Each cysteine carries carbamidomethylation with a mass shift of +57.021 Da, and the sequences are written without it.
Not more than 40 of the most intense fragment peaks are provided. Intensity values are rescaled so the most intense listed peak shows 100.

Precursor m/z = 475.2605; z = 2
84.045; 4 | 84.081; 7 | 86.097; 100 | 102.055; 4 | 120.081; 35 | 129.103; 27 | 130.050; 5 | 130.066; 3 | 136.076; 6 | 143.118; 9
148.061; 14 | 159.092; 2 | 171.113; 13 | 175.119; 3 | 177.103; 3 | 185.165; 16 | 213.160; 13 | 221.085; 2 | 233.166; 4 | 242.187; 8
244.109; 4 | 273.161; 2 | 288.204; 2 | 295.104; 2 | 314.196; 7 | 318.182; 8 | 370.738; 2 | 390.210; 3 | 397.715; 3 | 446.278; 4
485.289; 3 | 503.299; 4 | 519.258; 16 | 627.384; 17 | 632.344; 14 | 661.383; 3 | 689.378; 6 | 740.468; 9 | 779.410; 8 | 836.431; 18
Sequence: LGFLKGWE
How sure: 0.99
Modifications: none; Chemical formula: C47H68N10O11; Theoretical neutral mass: 948.5069 Da; Error: -0.5 ppm; Cleavages seen: 5 of 7; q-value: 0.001; Neutral mass: 948.506 Da; Peptide ends: one end was not made by the enzyme; Order not shown by the fragments: K5-W7
What each peak is:
84.045  immonium E-H2O
84.081  immonium K-NH3
86.097  immonium L/I
102.055  immonium E
120.081  immonium F
130.050  y1-H2O+
143.118  a2+
148.061  y1+
159.092  immonium W
171.113  b2+
242.187  internal LK
244.109  internal GW
318.182  b3+
390.210  y6++
446.278  internal GFLK
485.289  internal LKGW
519.258  y4+
632.344  y5+
779.410  y6+
836.431  y7+

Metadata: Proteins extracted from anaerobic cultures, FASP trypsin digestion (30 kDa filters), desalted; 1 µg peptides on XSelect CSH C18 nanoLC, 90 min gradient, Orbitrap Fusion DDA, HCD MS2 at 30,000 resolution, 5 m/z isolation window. Recorded for this sample: organism: mouse cecal microbiota; treatment: 100% U-13C glucose labelling; medium: deoxygenated M9 medium with 0.3 g/L sodium thioglycolate; setting: anaerobic incubation. The peptides come from proteins digested with trypsin. Instrument: Orbitrap Fusion Lumos, HCD.